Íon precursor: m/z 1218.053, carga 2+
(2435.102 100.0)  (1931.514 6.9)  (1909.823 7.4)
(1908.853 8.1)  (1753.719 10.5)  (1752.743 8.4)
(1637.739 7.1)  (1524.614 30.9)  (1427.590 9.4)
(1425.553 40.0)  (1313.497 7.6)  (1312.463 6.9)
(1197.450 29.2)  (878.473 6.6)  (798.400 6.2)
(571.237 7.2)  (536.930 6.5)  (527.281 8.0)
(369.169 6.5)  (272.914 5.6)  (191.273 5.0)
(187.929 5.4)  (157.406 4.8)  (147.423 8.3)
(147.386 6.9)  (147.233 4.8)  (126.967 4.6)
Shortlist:
1. KVSPDGVDIVLDC[Carbamidomethyl]LC[Carbamidomethyl]GEEC[Carbamidomethyl]NR (fairly high, 90%)
PTMs: carbamidomethylation on C13, carbamidomethylation on C15 and carbamidomethylation on C19; Molecular formula: C98H163N29O37S3; Calculated mass: 2434.0927 Da; Explained intensity: 68%; Backbone bonds with an ion: 7 of 20; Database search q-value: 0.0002; From protein: Synaptic vesicle membrane protein VAT-1 homolog-like isoform X1 (LOC113503902, A0A7E5WMD6); Position in protein: 250-270; Organism: Trichoplusia ni; Observed mass: 2434.091 Da; Stretches of unproven order: K1-D5, G6-V7, C13-R21
Labelled peaks: b(5) (527.281); b(8) (798.400); y(9) (1197.450); y(10) (1312.463); y(11) (1425.553); y(12) (1524.614); y(13) (1637.739); y(14) (1752.743); y(16) (1908.853); prec (2435.102)

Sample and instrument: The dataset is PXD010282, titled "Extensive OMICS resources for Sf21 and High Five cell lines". Organisms in this study: Spodoptera frugiperda and Trichoplusia ni. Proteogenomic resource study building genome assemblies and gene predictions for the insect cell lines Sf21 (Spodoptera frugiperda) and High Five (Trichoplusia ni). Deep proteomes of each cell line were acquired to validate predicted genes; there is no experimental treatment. Experimental condition: strain: High Five; material: cells; extract: tryptic peptides, high pH reversed-phase prefractionated; method: MaxQuant Andromeda peak list, HCD FTMS. Enzyme: trypsin. Note that fragments of known charge are reported as if singly charged.